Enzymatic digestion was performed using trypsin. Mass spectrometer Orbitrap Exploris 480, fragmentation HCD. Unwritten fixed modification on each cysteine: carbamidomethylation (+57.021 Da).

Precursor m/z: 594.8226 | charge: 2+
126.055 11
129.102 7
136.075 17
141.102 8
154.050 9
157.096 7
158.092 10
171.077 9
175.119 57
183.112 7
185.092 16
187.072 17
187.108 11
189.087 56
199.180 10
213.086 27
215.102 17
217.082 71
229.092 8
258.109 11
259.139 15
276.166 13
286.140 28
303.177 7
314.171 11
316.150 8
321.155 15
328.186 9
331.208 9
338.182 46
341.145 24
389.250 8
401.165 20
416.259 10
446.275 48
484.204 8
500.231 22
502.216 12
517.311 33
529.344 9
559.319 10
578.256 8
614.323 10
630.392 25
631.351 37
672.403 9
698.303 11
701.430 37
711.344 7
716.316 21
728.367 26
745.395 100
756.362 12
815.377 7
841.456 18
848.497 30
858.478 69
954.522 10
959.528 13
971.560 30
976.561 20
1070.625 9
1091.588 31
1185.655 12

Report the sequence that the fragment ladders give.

Neutral mass 1187.631 Da (precursor m/z 594.8226, 2+).

y series from the C-terminal end, starting value H2O + H+ (19.018):
y1 175.119: +156.101 = R
y2 303.177: +128.058 = Q
y3 416.259: +113.082 = L/I
y4 529.344: +113.085 = L/I
y5 630.392: +101.048 = T
y6 701.430: +71.038 = A
y7 848.497: +147.067 = F
y8 976.561: +128.064 = Q
y9 1091.588: +115.027 = D
From the last y ion to the intact peptide (MH+): 97.05 = P

Take a proton (1.007) as the start and read the b series from the N-terminus:
b2 213.086: +212.079 = tentatively D + P, order unknown
b3 341.145: +128.059 = Q

The matched peptide reads PDQFATLIQR and has a calculated mass of 1187.630 Da. The masses do not tell L from I, so that choice is not read from the ladders.

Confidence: confident, 99%
Fragment matches:
- 175.119: y1
- 303.177: y2
- 416.259: y3
- 529.344: y4
- 630.392: y5
- 701.430: y6
- 848.497: y7
- 976.561: y8
- 1091.588: y9
- 213.086: b2
- 341.145: b3
- 158.092: y1-NH3
- 959.528: y8-NH3
- 756.362: b7-NH3
- 185.092: a2